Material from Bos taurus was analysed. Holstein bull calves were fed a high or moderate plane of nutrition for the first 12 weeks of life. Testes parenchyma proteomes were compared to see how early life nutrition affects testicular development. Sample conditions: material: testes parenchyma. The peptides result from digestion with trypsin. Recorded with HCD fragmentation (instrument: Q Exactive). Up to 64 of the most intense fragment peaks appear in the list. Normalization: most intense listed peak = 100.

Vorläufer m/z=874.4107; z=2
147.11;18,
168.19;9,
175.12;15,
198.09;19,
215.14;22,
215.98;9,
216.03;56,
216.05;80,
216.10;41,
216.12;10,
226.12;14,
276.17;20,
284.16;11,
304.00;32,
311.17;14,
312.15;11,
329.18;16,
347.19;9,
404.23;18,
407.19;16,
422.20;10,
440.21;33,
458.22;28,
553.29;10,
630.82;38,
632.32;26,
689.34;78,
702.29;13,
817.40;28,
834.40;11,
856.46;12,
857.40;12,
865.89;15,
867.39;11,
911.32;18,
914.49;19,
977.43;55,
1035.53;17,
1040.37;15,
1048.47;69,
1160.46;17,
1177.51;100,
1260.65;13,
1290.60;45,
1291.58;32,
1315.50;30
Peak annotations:
- y1 +R, 175.12
- y2 +T, 276.17
- y3 +Q, 404.23
- y5 +PM, 632.32
- y6 +G, 689.34
- y7 +Q, 817.40
- y8 +C(cam), 977.43
- y9 +A, 1048.47
- y10 +E, 1177.51
- y11 +I, 1290.60
- b4, 458.22
- y10-NH3, 1160.46
- b3-H2O, 312.15
- b4-H2O, 440.21
- b5-H2O, 553.29
- a2, 215.14
- parent-NH3 2+, 865.89
- SQ-H2O internal, 198.09
- SQ internal, 216.10
- LSQ-H2O internal, 311.17
- LSQ internal, 329.18
Best match: ELSQIEAC(cam)QGPMQTR, 0.99
Mods: carbamidomethylation on C8; Monoisotopic mass: 1746.8029 Da; Share of listed intensity explained: 57%; Cleavages seen: 10 of 14; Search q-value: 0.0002; Protein: Importin 9 (IPO9, G5E567); Protein positions: 631-645; Protein's organism: Bos taurus; Stretches of unproven order: E1-Q4, P11-M12